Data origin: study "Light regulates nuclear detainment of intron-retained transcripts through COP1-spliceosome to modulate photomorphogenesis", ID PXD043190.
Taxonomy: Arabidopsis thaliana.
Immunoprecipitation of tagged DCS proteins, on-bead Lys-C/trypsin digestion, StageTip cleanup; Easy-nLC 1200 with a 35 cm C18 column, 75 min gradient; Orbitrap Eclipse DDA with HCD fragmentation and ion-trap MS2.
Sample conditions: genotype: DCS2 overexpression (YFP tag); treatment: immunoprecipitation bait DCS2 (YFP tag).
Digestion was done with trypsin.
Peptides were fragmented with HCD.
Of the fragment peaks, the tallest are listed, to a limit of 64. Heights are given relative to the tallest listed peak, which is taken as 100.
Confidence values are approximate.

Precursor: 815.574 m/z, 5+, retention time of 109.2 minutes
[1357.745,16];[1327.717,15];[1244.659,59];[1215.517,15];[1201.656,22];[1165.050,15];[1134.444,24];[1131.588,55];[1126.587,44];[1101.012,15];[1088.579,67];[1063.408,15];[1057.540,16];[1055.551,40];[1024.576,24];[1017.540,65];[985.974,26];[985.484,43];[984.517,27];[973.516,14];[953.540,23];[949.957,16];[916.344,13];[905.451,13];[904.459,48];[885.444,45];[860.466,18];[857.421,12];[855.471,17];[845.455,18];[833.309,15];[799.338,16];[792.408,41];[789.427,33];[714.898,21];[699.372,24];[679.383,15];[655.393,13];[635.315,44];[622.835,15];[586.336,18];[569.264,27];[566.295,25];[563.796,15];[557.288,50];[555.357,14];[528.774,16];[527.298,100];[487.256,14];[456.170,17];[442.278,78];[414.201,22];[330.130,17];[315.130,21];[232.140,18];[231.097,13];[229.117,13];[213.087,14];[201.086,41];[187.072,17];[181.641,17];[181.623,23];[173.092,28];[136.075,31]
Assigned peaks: y4 527.298 | y5 655.393 | y7 855.471 | y8 984.517 | y9 1055.551 | y10 1126.587 | y10^2+ 563.796 | y13^2+ 699.372 | y15^2+ 792.408 | y17^2+ 885.444 | y18^2+ 949.957 | y19^2+ 985.484 | y22^2+ 1165.050 | b2 201.086 | b3 330.130 | b8 833.309 | b10 1063.408 | b11 1134.444 | b9-H2O 916.344 | a2 173.092 | internal-ENA 315.130 | internal-VENA 414.201
ID: AEESTEGETEAVVENAVETEAEGEGEATVAAEEAKPPWK
Confidence: very likely
Modified residues: none | Calculated mass: 4072.8397 Da | Explained intensity: 37% | Backbone bonds with an ion: 17 of 38 | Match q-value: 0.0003 | Order not shown by the fragments: A1-E2, S4-E8, T9-E10, V12-V17, E18-E20, G23-E24, G25-E26, A27-V29, E33-A34, P36-K39
Further peaks fit a co-eluting peptide: RSVYEPLQTGLIAIDSM(ox)IPIGR [z=3] - y2 232.140 | y4 442.278 | b5 635.315 | y7 789.427 | b7 845.455 | y8 904.459 | b8 973.516 | y9 1017.540 | y10 1088.579 | y11 1201.656 | b11 1244.659 | b12 1357.745